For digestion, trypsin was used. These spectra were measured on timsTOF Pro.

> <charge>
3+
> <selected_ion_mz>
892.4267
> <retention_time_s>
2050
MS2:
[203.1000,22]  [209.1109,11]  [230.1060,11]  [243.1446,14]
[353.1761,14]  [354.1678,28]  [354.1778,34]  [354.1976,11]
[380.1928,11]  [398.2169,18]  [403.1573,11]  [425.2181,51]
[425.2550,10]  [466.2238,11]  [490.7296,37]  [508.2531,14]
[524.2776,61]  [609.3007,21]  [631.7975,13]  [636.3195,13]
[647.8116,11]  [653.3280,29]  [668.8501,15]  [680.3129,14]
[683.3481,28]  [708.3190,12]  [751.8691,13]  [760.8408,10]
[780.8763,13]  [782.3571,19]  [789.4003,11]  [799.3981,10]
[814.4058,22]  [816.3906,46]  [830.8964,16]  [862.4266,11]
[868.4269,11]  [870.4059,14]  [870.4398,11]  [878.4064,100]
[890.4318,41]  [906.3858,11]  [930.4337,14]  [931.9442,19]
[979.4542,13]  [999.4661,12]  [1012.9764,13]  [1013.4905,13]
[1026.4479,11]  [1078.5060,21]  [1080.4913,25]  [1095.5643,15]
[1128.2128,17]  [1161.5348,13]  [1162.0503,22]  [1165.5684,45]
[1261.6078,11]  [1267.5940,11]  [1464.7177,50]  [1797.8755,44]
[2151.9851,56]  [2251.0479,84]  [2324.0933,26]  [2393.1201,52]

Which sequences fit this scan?
1. GPQAAVEYGAAHGALAMTTPGDTSM[Oxidation]VR 99%

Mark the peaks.
ion	m/z
b(4)	354.1778
b(5)	425.2181
y(4)	508.2531
b(6)	524.2776
y(5)	609.3007
b(14)-H2O 2+	631.7975
b(7)	653.3280
y(8)-CH4SO	814.4058
b(8)	816.3906
y(16) 2+	830.8964
y(8)	878.4064
b(19)-H2O 2+	890.4318
y(19) 2+	930.4337
y(9)	979.4542
y(10)	1080.4913
y(23) 2+	1161.5348
b(16)	1464.7177
b(19)	1797.8755
y(21)	2151.9851
y(22)	2251.0479
y(24)	2393.1201

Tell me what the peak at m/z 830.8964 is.
m/z 830.8964 is due to y(16) 2+, that is, the last 16 residues (HGALAMTTPGDTSMVR), charge 2+.